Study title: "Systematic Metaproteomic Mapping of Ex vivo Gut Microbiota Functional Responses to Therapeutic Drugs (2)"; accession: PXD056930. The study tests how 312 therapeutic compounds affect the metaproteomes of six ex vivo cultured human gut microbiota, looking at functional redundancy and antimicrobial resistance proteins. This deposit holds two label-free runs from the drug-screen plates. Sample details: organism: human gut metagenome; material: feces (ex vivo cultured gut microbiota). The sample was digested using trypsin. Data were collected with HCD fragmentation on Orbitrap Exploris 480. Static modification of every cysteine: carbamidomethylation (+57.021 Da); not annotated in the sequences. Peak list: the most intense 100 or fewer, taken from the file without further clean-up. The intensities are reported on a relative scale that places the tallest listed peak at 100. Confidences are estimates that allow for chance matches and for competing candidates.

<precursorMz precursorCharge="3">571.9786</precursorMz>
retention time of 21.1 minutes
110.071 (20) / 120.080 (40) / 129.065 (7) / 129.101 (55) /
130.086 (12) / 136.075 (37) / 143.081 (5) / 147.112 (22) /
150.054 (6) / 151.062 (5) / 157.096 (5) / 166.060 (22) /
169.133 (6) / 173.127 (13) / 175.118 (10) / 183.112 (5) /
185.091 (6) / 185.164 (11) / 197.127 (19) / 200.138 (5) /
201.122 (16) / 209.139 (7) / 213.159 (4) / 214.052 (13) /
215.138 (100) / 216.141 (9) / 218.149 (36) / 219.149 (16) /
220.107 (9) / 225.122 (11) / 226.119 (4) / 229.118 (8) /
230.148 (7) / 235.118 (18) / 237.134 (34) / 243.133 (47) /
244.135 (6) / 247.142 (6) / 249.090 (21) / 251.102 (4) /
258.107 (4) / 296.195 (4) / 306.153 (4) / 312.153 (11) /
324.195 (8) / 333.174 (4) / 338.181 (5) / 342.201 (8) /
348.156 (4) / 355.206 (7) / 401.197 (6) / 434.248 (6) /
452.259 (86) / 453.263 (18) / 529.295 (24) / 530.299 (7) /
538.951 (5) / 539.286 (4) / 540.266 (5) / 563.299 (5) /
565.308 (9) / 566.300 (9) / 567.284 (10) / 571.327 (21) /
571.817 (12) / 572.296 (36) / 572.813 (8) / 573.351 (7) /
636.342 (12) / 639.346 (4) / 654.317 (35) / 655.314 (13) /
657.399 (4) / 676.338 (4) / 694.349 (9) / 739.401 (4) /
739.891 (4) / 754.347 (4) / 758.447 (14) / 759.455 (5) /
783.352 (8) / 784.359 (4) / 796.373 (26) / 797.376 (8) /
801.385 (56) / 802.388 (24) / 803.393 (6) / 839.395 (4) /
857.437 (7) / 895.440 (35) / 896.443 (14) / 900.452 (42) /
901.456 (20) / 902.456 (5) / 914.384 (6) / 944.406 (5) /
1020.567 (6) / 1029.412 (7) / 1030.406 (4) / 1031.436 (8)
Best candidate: VHTVEQYVTKPVDAK
P(correct): 99%
Mods: none
Mass error: +2.5 ppm
Explained intensity: 25%
Bond coverage: 11 of 14
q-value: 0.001
Observed mass: 1712.914 Da
Peak annotations: 110.071 Imm-H | 129.101 y1-H2O | 130.086 y1-NH3 | 136.075 Imm-Y | 147.112 y1 | 200.138 y2-H2O | 201.122 y2-NH3 | 209.139 a2 | 218.149 y2 | 237.134 b2 | 312.153 int(PVD) | 333.174 y3 | 338.181 b3 | 529.295 y5 | 530.299 y5 isotope | 538.951 y14 3+ | 539.286 y14 3+ isotope | 639.346 y11 2+ | 657.399 y6 | 676.338 b6-H2O | 694.349 b6 | 739.401 y13 2+ | 739.891 b13-H2O 2+ | 758.447 y7 | 759.455 y7 isotope | 839.395 b7-H2O | 1020.567 y9